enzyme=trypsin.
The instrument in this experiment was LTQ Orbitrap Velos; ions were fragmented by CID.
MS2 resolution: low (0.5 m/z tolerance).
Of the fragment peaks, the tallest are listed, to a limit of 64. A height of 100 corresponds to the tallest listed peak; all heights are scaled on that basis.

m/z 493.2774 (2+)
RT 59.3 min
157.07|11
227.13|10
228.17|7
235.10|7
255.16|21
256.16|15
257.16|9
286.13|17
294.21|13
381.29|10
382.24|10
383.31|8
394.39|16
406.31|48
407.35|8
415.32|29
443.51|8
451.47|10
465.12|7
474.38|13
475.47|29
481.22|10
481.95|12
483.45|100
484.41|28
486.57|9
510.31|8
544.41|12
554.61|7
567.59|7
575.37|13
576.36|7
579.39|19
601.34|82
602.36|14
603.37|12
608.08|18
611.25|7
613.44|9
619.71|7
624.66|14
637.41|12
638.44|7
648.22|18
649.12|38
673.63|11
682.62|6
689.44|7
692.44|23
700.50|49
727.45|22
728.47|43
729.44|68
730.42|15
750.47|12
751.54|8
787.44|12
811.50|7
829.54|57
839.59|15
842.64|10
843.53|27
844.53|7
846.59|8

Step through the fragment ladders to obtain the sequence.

Charge 2+ and m/z 493.2774 put the neutral mass of the precursor at 984.540 Da.

Take water plus a proton (19.018) as the start and read the y series from the C-terminus:
y2 294.21: +275.19 = a gap (could be C(+71.04) + T, or F + K/Q, or K/Q + M(+15.99), in either order)
y3 407.35: +113.14 = L/I
y4 544.41: +137.06 = H
y5 601.34: +56.93 = G
y6 700.50: +99.16 = V
y7 829.54: +129.04 = E
End of the y ladder to MH+: 156.01 = a gap (could be R, or G + V, in either order)

The b ladder begins at 1.007 (a proton) and is read from the N-terminus:
b ion 157.07: +156.06 = a gap (could be R, or G + V, in either order)
b ion 286.13: +129.06 = E
b ion 579.39: +293.26 = a gap (could be H + R, in either order)
b ion 692.44: +113.05 = L/I
b ion 839.59: +147.15 = F
Whole peptide (MH+, less water) minus the last b ion: 127.95 = K/Q

What the steps support is <156.06>EVGHLF(K/Q); they leave the rest open. Mass does not tell L from I, so L stands for either.

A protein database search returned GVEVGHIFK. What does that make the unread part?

Gap 156.06 -> GV (156.090)
Peptide mass: 984.539 Da (calculated).

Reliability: 99%
Labelled peaks:
m/z 601.34: y5
m/z 829.54: y7
m/z 700.50: y6
m/z 406.31: y7-H2O²⁺
m/z 415.32: y7²⁺
m/z 692.44: b7
m/z 579.39: b6
m/z 286.13: b3
m/z 839.59: b8
m/z 602.36: y5 isotope
m/z 294.21: y2
m/z 544.41: y4
m/z 157.07: b2
m/z 407.35: y3